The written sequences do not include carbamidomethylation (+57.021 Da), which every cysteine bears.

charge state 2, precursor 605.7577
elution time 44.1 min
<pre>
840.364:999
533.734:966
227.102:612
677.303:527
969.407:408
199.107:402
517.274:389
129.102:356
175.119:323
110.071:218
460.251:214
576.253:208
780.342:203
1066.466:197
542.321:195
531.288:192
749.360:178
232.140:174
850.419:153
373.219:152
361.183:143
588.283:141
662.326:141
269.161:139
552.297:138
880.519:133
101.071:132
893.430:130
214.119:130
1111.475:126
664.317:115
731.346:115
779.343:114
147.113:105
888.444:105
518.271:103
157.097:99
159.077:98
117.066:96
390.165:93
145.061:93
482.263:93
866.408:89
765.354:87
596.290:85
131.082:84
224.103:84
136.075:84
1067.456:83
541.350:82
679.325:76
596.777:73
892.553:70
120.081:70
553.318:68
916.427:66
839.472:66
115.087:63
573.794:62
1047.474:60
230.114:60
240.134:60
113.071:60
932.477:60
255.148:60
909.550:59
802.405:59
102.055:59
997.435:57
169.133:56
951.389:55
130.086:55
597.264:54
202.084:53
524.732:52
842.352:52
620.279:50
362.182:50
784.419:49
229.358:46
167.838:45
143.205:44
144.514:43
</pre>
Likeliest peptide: GSPEYCGVEGR
Probability: 0.90
PTMs: only the fixed ones; Error: -6.3 ppm; Explained intensity: 54%; Precursor neutral mass: 1209.501 Da
Assignments:
imm(E): 102.06
a2: 117.07
internal GV-CO: 129.10
imm(Y): 136.08
b2: 145.06
internal GV: 157.10
y1: 175.12
internal PE-CO: 199.11
a3: 214.12
b3-H2O: 224.10
internal PE: 227.10
y2: 232.14
y3: 361.18
internal PEY: 390.17
y4: 460.25
y5: 517.27
y9-H2O^2: 524.73
y9^2: 533.73
y6: 677.30
y7: 840.36
y8-H2O: 951.39
y8: 969.41
y9: 1066.47

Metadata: Protease used: trypsin. The instrument in this experiment was Orbitrap Exploris 480; ions were fragmented by HCD.